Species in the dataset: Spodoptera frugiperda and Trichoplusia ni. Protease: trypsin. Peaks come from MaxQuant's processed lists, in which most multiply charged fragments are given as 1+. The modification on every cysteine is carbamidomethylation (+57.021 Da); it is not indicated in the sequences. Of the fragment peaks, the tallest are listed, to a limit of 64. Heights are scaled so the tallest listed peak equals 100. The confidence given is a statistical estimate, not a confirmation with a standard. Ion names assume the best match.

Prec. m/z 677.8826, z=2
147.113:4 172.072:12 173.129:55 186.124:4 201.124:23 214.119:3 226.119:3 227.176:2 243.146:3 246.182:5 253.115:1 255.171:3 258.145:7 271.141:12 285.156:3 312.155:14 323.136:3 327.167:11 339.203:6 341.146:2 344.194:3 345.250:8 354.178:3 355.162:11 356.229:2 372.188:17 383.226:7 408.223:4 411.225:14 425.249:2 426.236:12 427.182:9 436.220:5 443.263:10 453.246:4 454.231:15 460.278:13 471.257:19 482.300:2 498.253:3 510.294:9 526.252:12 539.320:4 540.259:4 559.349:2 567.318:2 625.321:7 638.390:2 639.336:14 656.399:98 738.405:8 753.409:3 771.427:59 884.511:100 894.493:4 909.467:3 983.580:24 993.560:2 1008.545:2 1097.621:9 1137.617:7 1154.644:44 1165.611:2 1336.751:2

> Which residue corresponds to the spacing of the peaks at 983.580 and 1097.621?
Gap 114.041: asparagine (N), residue mass 114.043.

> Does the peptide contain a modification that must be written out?
None.

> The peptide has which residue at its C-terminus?
Lysine, symbol K.

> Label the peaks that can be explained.
147.113: y1; 172.072: internal GN; 173.129: a2; 186.124: internal NV-CO; 201.124: b2; 214.119: internal NV; 246.182: y2; 258.145: b3; 271.141: internal GNV; 285.156: internal LGN; 312.155: internal DPV; 344.194: a4; 345.250: y3; 354.178: b4-H2O; 355.162: b4-NH3; 372.188: b4; 411.225: internal PVDV; 427.182: internal DPVD; 443.263: a5; 453.246: b5-H2O; 454.231: b5-NH3; 460.278: y4; 471.257: b5; 510.294: internal PVDVV; 559.349: y5; 567.318: b6-NH3; 638.390: y6-H2O; 656.399: y6; 753.409: y7-H2O; 771.427: y7; 884.511: y8; 983.580: y9; 1097.621: y10; 1137.617: y11-NH3; 1154.644: y11

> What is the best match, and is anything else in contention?
SLGNVIDPVDVVK
How sure: almost certain

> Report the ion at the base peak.
Peak m/z 884.511 -> y8: the last 8 residues (IDPVDVVK), charge 1+.